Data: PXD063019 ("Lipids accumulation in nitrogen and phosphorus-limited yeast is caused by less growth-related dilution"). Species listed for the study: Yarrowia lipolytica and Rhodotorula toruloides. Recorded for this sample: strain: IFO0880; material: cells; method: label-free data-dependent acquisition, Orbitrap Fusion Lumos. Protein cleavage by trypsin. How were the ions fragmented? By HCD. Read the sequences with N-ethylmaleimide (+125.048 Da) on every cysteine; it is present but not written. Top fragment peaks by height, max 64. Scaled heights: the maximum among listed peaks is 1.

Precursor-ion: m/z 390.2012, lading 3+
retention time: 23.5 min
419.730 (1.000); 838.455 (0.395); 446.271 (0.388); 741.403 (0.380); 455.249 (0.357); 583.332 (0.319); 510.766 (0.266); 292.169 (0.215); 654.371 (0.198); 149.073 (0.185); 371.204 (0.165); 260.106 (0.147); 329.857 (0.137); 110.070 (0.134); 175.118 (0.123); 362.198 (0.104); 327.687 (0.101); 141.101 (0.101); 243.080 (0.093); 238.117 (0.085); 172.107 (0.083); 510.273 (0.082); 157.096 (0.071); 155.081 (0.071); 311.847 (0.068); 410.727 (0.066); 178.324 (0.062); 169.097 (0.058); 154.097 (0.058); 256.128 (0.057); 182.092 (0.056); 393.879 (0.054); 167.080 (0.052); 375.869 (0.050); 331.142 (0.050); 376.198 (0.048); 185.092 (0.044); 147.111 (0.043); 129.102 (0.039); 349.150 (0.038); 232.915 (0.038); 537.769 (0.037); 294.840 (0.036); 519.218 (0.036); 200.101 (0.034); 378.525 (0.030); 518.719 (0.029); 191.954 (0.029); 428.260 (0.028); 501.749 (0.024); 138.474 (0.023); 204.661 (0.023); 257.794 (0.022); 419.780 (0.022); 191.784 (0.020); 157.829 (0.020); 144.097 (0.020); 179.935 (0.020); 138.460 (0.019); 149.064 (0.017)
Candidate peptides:
  MQAPSAHGTLR (prob. 0.99)
Mods: none | Molecular formula: C48H81N17O15S | Precursor error: -0.1 ppm | Explained intensity: 79% | Neutral mass: 1167.582 Da
Fragment ions:
419.730 (1.000) [y8 2+]; 838.455 (0.395) [y8]; 446.271 (0.388) [y4]; 741.403 (0.380) [y7]; 455.249 (0.357) [y9 2+]; 583.332 (0.319) [y5]; 510.766 (0.266) [y10-NH3 2+]; 292.169 (0.215) [y5 2+]; 654.371 (0.198) [y6]; 149.073 (0.185) [?]; 371.204 (0.165) [y7 2+]; 260.106 (0.147) [b2]; 329.857 (0.137) [?]; 110.070 (0.134) [H immonium]; 175.118 (0.123) [y1]; 362.198 (0.104) [y7-H2O 2+]; 327.687 (0.101) [y6 2+]; 141.101 (0.101) [int. AP-CO]; 243.080 (0.093) [b2-NH3]; 238.117 (0.085) [int. APS-H2O]; 172.107 (0.083) [int. QA-CO]; 510.273 (0.082) [y10-H2O 2+]; 157.096 (0.071) [int. PS-CO]; 155.081 (0.071) [?]; 311.847 (0.068) [?]; 410.727 (0.066) [y8-H2O 2+]; 178.324 (0.062) [?]; 169.097 (0.058) [int. AP]; 154.097 (0.058) [?]; 256.128 (0.057) [int. APS]; 182.092 (0.056) [?]; 393.879 (0.054) [?]; 167.080 (0.052) [int. PS-H2O]; 375.869 (0.050) [?]; 331.142 (0.050) [b3]; 376.198 (0.048) [?]; 185.092 (0.044) [int. PS]; 147.111 (0.043) [?]; 129.102 (0.039) [?]; 349.150 (0.038) [?]; 232.915 (0.038) [?]; 537.769 (0.037) [?]; 294.840 (0.036) [?]; 519.218 (0.036) [?]; 200.101 (0.034) [int. QA]; 378.525 (0.030) [?]; 518.719 (0.029) [?]; 191.954 (0.029) [?]; 428.260 (0.028) [y4-H2O]; 501.749 (0.024) [?]; 138.474 (0.023) [?]; 204.661 (0.023) [?]; 257.794 (0.022) [?]; 419.780 (0.022) [?]; 191.784 (0.020) [?]; 157.829 (0.020) [?]; 144.097 (0.020) [?]; 179.935 (0.020) [?]; 138.460 (0.019) [?]; 149.064 (0.017) [?]